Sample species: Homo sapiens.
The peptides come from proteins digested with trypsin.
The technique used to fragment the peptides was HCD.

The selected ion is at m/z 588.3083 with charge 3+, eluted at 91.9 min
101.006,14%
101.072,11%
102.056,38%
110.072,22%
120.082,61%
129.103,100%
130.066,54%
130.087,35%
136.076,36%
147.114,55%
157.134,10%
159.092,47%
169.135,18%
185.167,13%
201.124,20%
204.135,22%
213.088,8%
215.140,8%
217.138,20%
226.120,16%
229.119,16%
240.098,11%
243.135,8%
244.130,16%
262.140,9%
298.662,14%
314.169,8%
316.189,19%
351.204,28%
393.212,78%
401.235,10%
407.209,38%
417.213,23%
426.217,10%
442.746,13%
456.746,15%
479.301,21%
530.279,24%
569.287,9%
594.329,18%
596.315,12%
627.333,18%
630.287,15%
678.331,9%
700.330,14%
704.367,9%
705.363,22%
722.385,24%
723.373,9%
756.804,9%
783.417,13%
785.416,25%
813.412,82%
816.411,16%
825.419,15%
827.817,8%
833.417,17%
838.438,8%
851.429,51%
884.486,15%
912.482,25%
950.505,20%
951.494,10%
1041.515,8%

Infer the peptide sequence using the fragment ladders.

The 3+ precursor ion, m/z 588.3083, has neutral mass 1761.903 Da.

y series, read from the C-terminus, starting from water plus a proton (19.018):
y1 147.114: +128.096 = K
y2 204.135: +57.021 = G
y3 351.204: +147.069 = F
y4 479.301: +128.097 = K
y5 594.329: +115.028 = D
y6 722.385: +128.056 = Q
y7 851.429: +129.044 = E
y8 950.505: +99.076 = V
From the last y ion to the intact peptide (MH+): 812.41 = residues left unassigned

b series | from N-terminus | start H+ (1.007):
b ion 401.235: +400.228 = residues left unassigned
b ion 530.279: +129.044 = E
b ion 627.333: +97.054 = P
b ion 813.412: +186.079 = W
b ion 912.482: +99.070 = V
b ion 1041.515: +129.033 = E

Reading, N- to C-terminus: <gap 400.228>EPWVEQDKFGK (unresolved stretches are given as masses).

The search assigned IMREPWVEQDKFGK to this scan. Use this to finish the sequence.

Gap 400.228 -> IMR (400.226)
Peptide mass: 1761.887 Da (calculated).

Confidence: 0.99
What each peak is:
  101.072 imm(Q)
  102.056 imm(E)
  120.082 imm(F)
  129.103 y1-H2O
  130.087 y1-NH3
  147.114 y1
  159.092 imm(W)
  201.124 int. VE-CO
  204.135 y2
  217.138 a2
  229.119 int. VE
  244.130 int. DK
  314.169 b5 2+
  351.204 y3
  401.235 b3
  407.209 b6 2+
  417.213 y7-H2O 2+
  426.217 y7 2+
  456.746 b7 2+
  479.301 y4
  530.279 b4
  569.287 int. REPW
  594.329 y5
  627.333 b5
  704.367 y6-H2O
  705.363 y6-NH3
  722.385 y6
  785.416 a6
  813.412 b6
  816.411 y13-H2O 2+
  825.419 y13 2+
  833.417 y7-H2O
  851.429 y7
  884.486 a7
  912.482 b7
  950.505 y8
  1041.515 b8